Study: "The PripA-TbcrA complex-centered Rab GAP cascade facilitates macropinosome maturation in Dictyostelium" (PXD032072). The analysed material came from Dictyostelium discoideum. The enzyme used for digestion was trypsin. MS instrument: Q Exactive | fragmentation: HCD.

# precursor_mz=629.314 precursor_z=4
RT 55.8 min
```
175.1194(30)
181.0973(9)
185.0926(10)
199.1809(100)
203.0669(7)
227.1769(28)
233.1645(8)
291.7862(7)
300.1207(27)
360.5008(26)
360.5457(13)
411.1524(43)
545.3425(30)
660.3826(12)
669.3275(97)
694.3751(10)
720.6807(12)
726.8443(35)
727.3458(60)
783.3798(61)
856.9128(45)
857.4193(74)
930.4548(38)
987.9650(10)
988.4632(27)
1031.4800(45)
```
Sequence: LIEPSDFFIDYRDNEDEIKR
Estimated confidence: 0.99
Other contenders: none
PTMs: none
Molecular formula: C112H168N28O38
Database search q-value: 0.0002
Taxon: Dictyostelium discoideum
Measured neutral mass: 2513.227 Da
Order not fixed by the main ion series: E3-P4, Y11-D16, E17-K19
Peak identities: [(175.1194, "y(1)"), (545.3425, "y(4)"), (669.3275, "y(10)(2+)"), (726.8443, "y(11)(2+)"), (783.3798, "y(12)(2+)"), (856.9128, "y(13)(2+)"), (930.4548, "y(14)(2+)"), (987.9650, "y(15)(2+)"), (1031.4800, "y(16)(2+)"), (227.1769, "b(2)"), (199.1809, "a(2)"), (185.0926, "int(PS)"), (203.0669, "int(SD)"), (300.1207, "int(PSD)"), (727.3458, "y(11)(2+) M+1"), (857.4193, "y(13)(2+) M+1")]